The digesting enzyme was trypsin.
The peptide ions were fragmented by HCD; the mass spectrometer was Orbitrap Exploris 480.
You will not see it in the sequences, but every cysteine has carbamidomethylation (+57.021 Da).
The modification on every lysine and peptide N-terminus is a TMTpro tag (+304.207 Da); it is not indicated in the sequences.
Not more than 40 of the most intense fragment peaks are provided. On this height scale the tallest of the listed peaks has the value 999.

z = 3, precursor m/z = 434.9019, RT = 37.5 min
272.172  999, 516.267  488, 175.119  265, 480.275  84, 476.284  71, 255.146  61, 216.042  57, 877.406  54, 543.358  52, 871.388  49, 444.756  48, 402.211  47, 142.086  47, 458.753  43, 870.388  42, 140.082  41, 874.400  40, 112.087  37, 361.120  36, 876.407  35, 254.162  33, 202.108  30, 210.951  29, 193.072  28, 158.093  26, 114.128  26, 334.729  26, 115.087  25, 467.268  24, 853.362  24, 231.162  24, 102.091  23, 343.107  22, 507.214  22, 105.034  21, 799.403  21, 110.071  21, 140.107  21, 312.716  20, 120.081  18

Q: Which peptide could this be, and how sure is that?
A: RVY[Phospho]IDPR [0.99]

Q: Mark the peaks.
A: 175.12 is y1, 272.17 is y2, 231.16 is b1^2+, 402.21 is b3^2+, 458.75 is b4^2+, 516.27 is b5^2+, 158.09 is y1-17, 254.16 is y2-18, 255.15 is y2-17, 543.36 is b2-17, 343.11 is VY[Phospho] internal, 112.09 is immonium R-17, 216.04 is immonium Y(ph)